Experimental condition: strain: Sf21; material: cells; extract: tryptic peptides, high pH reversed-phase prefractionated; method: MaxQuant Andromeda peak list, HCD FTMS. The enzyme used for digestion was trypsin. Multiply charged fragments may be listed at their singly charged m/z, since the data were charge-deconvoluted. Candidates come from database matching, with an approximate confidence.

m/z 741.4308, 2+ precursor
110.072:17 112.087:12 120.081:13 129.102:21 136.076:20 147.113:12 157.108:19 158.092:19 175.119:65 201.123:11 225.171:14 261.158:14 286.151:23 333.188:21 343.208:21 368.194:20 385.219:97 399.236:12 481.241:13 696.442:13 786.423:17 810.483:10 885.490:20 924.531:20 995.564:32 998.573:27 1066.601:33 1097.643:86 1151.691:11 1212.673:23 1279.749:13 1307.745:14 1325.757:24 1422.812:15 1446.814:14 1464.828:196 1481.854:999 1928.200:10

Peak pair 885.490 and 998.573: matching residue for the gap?
It works out to 113.083, which fits leucine or isoleucine (L/I) (residue mass 113.084).

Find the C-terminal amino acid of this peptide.
That is arginine (R).

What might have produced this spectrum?
RLDVLVNNAAIGAR
Reliability: 99%

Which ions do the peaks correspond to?
1481.854 → p
385.219 → b(3)
1097.643 → y(11)
175.119 → y(1)
1066.601 → b(10)
995.564 → b(9)
998.573 → y(10)
1325.757 → y(13)
286.151 → y(3)-17
1212.673 → y(12)
368.194 → b(3)-17
924.531 → b(8)
885.490 → y(9)
157.108 → y(1)-18
158.092 → y(1)-17
786.423 → y(8)
1307.745 → b(13)
1279.749 → a(13)
696.442 → b(6)
399.236 → y(4)-17
112.087 → R-17 immonium
810.483 → b(7)

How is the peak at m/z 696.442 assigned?
It is b(6) at m/z 696.442: the first 6 residues (RLDVLV), charge 1+.

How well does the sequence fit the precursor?
Referenced to the computed m/z of 741.4310, the error is -0.2 ppm.

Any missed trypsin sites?
Number missed: 1, directly after R1.

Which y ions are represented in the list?
y1, y8, y9, y10, y11, y12 and y13.